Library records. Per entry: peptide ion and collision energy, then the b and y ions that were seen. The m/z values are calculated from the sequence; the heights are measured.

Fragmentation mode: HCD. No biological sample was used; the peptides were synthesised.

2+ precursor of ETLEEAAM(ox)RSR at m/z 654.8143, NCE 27
175.119 <531> (y1)
231.098 <289> (b2)
262.151 <271> (y2)
344.182 <121> (b3)
354.185 <540> (y6²⁺)
418.252 <72> (y3)
418.706 <614> (y7²⁺)
473.224 <210> (b4)
483.227 <142> (y8²⁺)
539.769 <178> (y9²⁺)
590.293 <1000> (y10²⁺)
602.267 <135> (b5)
636.325 <83> (y5)
673.304 <122> (b6)
707.362 <135> (y6)
836.404 <142> (y7)
965.447 <97> (y8)
1047.478 <95> (b9)
1134.510 <107> (b10)

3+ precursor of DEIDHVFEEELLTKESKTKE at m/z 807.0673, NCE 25
148.060 <246> (y1)
245.077 <855> (b2)
276.155 <413> (y2)
358.161 <210> (b3)
377.203 <278> (y3)
425.237 <140> (y7²⁺)
475.761 <446> (y8²⁺)
532.303 <207> (y9²⁺)
557.738 <94> (b9²⁺)
588.845 <639> (y10²⁺)
592.330 <341> (y5)
610.247 <538> (b5)
622.259 <318> (b10²⁺)
653.367 <130> (y11²⁺)
678.801 <246> (b11²⁺)
709.315 <527> (b6)
717.888 <196> (y12²⁺)
721.373 <576> (y6)
782.409 <252> (y13²⁺)
849.468 <542> (y7)
855.943 <1000> (y14²⁺)
905.478 <555> (y15²⁺)
914.436 <359> (b15²⁺)
950.515 <656> (y8)
974.007 <686> (y16²⁺)
985.426 <192> (b8)
1022.000 <361> (b17²⁺)
1031.521 <937> (y17²⁺)
1063.599 <406> (y9)
1072.523 <257> (b18²⁺)
1088.063 <249> (y18²⁺)
1114.469 <256> (b9)
1243.511 <457> (b10)
1356.595 <247> (b11)

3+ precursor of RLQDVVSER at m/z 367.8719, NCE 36
175.119 <476> (y1)
199.629 <21> (b3²⁺)
270.192 <207> (b2)
304.162 <52> (y2)
391.194 <429> (y3)
398.251 <150> (b3)
490.262 <410> (y4)
513.278 <1000> (b4)
589.330 <13> (y5)
612.346 <88> (b5)
704.357 <12> (y6)

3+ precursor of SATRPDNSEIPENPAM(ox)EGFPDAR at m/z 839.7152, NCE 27
175.119 <41> (y1)
246.156 <379> (y2)
361.183 <27> (y3)
416.225 <48> (b4)
458.236 <280> (y4)
469.705 <39> (y8²⁺)
479.715 <115> (b9²⁺)
536.257 <33> (b10²⁺)
553.750 <507> (y10²⁺)
584.783 <26> (b11²⁺)
605.304 <78> (y5)
610.772 <167> (y11²⁺)
628.305 <63> (b6)
662.326 <223> (y6)
706.326 <78> (b13²⁺)
723.820 <809> (y13²⁺)
780.362 <37> (y14²⁺)
791.368 <136> (y7)
938.404 <225> (y8)
958.422 <575> (b9)
1009.441 <102> (y9)
1071.506 <1000> (b10)
1106.494 <356> (y10)
1220.536 <63> (y11)
1297.602 <110> (b12)
1349.579 <34> (y12)
1411.645 <251> (b13)
1446.632 <250> (y13)

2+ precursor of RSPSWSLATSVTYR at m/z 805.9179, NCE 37
175.119 <626> (y1)
244.140 <68> (b2)
338.182 <74> (y2)
614.305 <56> (b5)
797.415 <1000> (y7)
814.421 <61> (b7)
910.499 <49> (y8)
997.531 <176> (y9)
1073.537 <51> (b10)
1183.611 <94> (y10)
1367.695 <186> (y12)
1436.717 <53> (b13)
1454.727 <53> (y13)

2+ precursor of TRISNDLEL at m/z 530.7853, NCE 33
132.102 <188> (y1)
258.156 <33> (b2)
261.145 <21> (y2)
286.661 <4> (b5²⁺)
344.175 <81> (b6²⁺)
371.240 <18> (b3)
400.717 <5> (b7²⁺)
458.272 <21> (b4)
572.315 <53> (b5)
687.342 <1000> (b6)
800.426 <305> (b7)
929.469 <265> (b8)

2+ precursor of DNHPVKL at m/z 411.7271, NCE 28
132.102 <847> (y1)
230.077 <130> (b2)
260.197 <778> (y2)
297.192 <282> (y5²⁺)
346.180 <79> (b6²⁺)
354.214 <255> (y6²⁺)
359.265 <83> (y3)
367.136 <1000> (b3)
456.318 <890> (y4)
464.189 <161> (b4)
563.257 <562> (b5)
593.377 <96> (y5)
691.352 <168> (b6)

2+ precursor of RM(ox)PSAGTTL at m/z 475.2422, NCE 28
132.102 <408> (y1)
233.150 <860> (y2)
280.136 <18> (b5²⁺)
304.144 <115> (b2)
308.647 <73> (b6²⁺)
334.197 <22> (y3)
359.171 <67> (b7²⁺)
401.197 <293> (b3)
409.695 <34> (b8²⁺)
488.229 <132> (b4)
559.266 <256> (b5)
616.287 <487> (b6)
646.341 <47> (y7)
717.335 <1000> (b7)
818.383 <594> (b8)

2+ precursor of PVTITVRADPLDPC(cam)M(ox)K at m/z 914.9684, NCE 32
147.113 <67> (y1)
197.128 <59> (b2)
294.148 <115> (y2)
298.176 <61> (b3)
454.179 <25> (y3)
477.274 <16> (b9²⁺)
551.232 <580> (y4)
639.856 <35> (b12²⁺)
666.259 <17> (y5)
767.477 <28> (b7)
816.908 <31> (y14²⁺)
838.515 <22> (b8)
876.395 <114> (y7)
953.541 <542> (b9)
991.422 <14> (y8)
1163.678 <61> (b11)
1278.705 <1000> (b12)
1418.677 <19> (y12)
1535.789 <28> (b14)

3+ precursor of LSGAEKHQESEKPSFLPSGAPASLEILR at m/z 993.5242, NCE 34
175.119 <127> (y1)
201.123 <35> (b2)
258.145 <64> (b3)
288.203 <32> (y2)
329.182 <37> (b4)
401.287 <48> (y3)
458.225 <31> (b5)
605.843 <63> (y12²⁺)
662.828 <55> (b12²⁺)
711.355 <40> (b13²⁺)
723.378 <36> (b7)
730.446 <33> (y6)
801.483 <45> (y7)
828.405 <81> (b15²⁺)
851.437 <65> (b8)
884.947 <90> (b16²⁺)
898.536 <296> (y8)
969.573 <46> (y9)
980.480 <66> (b9)
1026.594 <98> (y10)
1113.626 <128> (y11)
1196.554 <71> (b11)
1210.679 <1000> (y12)
1323.763 <108> (y13)
1324.649 <109> (b12)
1325.695 <65> (y24²⁺)
1654.916 <65> (y16)